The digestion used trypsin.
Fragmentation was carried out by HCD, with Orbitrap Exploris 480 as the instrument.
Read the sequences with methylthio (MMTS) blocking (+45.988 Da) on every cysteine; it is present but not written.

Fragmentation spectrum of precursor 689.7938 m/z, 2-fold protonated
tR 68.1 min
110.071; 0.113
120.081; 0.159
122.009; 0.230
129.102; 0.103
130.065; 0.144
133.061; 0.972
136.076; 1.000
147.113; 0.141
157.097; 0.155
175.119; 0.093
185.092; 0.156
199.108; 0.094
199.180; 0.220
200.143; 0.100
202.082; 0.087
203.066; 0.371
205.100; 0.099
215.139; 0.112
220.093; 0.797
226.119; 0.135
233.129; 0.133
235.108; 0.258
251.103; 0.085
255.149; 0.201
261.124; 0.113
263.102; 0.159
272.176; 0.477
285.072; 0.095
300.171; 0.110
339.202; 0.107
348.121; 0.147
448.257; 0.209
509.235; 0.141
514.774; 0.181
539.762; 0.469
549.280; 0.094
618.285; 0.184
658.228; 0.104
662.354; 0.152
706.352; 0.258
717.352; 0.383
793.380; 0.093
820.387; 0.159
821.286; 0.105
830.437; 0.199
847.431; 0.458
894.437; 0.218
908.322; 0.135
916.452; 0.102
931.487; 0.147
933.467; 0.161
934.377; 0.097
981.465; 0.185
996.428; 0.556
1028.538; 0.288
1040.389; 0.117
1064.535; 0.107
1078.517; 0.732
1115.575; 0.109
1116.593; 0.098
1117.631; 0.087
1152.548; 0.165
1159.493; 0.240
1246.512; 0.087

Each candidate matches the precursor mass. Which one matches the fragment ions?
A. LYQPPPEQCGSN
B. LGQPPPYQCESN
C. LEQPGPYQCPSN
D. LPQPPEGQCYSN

D

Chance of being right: 99%
Ion assignments: y1 133.06, y2 220.09, y9 1040.39, b3 339.20, b6 662.35, b8 847.43, b9 996.43, b10 1159.49, b11 1246.51, y2-H2O 202.08, y2-NH3 203.07, internal PPEGQ 509.24, internal PPEGQC 658.23, immonium Y 136.08
Probable co-eluting peptide: DFSPTIVEDQAR, charge 2, m/z 689.34; its peaks: y1 175.12, b2 263.10, y5 618.29, y6 717.35, y7 830.44, y8 931.49, y9 1028.54, y10 1115.58